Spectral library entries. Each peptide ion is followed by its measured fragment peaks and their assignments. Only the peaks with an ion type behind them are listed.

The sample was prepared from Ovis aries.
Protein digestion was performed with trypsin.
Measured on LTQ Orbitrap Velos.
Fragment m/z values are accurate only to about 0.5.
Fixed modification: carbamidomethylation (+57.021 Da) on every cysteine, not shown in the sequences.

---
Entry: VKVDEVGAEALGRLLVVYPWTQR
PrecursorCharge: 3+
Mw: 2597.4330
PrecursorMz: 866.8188
mz: [1274.76, 1186.48, 1161.71, 1137.03, 1111.73, 1079.43, 1049.64, 1048.66, 1014.99, 965.34, 956.89, 950.62, 949.61, 936.98, 901.01, 825.65, 801.03, 776.19, 719.87, 688.45, 687.43, 670.52, 642.43, 590.49, 571.36]
intensity: [7, 100, 10, 48, 9, 41, 19, 43, 29, 69, 18, 22, 59, 10, 19, 17, 8, 28, 8, 24, 67, 31, 9, 14, 15]
annotation: ["y10", "y21++", "y9", "y20++", "b11", "y19++", "y8 isotope", "y8", "y18++", "y17++", "b18++", "y7 isotope", "y7", "y16++", "y15++", "b16++", "y13++", "b15++", "y19+++ or b14++", "y5 isotope", "y5", "b6 or b19+++", "a6", "y4", "b5"]
Conf.: 0.99

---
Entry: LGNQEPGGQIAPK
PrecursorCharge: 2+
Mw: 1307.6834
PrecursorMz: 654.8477
mz: [1066.61, 1065.60, 1048.73, 1024.73, 994.66, 897.68, 896.61, 878.57, 768.47, 767.51, 670.43, 613.48, 543.40, 542.29, 526.32, 525.25, 524.31, 413.20, 411.22, 396.25, 395.15, 315.10, 285.11, 244.12, 226.13]
intensity: [2, 12, 5, 4, 5, 3, 16, 3, 16, 100, 2, 2, 2, 21, 2, 15, 9, 5, 2, 3, 2, 8, 4, 11, 4]
annotation: ["b11 isotope", "b11", "b11-NH3", "y10", "b10", "y9 isotope", "y9", "y9-H2O", "y8 isotope", "y8", "y7", "y6", "b5 isotope", "b5", "b5-NH3 isotope", "b5-NH3", "b5-H2O", "b4", "y4-NH3", "b4-NH3", "b4-H2O", "y3", "b3", "y2", "y2-H2O"]
Conf.: 0.99

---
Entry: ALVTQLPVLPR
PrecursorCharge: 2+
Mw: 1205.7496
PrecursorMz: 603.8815
mz: [935.64, 923.70, 906.62, 822.64, 694.55, 626.45, 608.44, 581.44, 568.38, 563.42, 513.30, 495.38, 484.45, 385.28, 284.23, 272.17, 255.15, 185.12, 175.10]
intensity: [25, 30, 3, 32, 63, 57, 13, 100, 6, 4, 26, 9, 4, 30, 12, 27, 7, 8, 6]
annotation: ["b9", "y8", "y8-NH3", "y7", "y6", "b6", "b6-H2O", "y5", "y10++", "y5-H2O", "b5", "b5-H2O", "y4", "y3 or b4", "b3", "y2", "y2-NH3", "b2", "y1"]
Conf.: 0.99

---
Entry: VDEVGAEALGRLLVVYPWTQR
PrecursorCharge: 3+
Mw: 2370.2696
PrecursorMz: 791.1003
mz: [1522.04, 1422.88, 1323.84, 1211.94, 1210.80, 1161.80, 1097.64, 1049.67, 1048.64, 950.65, 949.57, 901.06, 885.49, 884.42, 851.49, 850.45, 843.27, 761.69, 711.96, 688.41, 687.42, 662.56, 606.05, 590.41, 581.47, 549.41, 443.19]
intensity: [5, 9, 7, 4, 7, 3, 5, 10, 31, 20, 46, 3, 3, 6, 25, 92, 26, 36, 24, 22, 100, 29, 7, 7, 3, 8, 3]
annotation: ["b15", "b14", "b13", "b12 isotope", "b12", "y9", "b11", "y8 isotope", "y8", "y7 isotope", "y7", "y15++", "b9 isotope", "b9", "y6 isotope", "y6", "b16++", "b15++", "b14++", "y5 isotope", "y5", "b13++", "b12++", "y4", "y9++", "b11++", "b4"]
Conf.: 0.99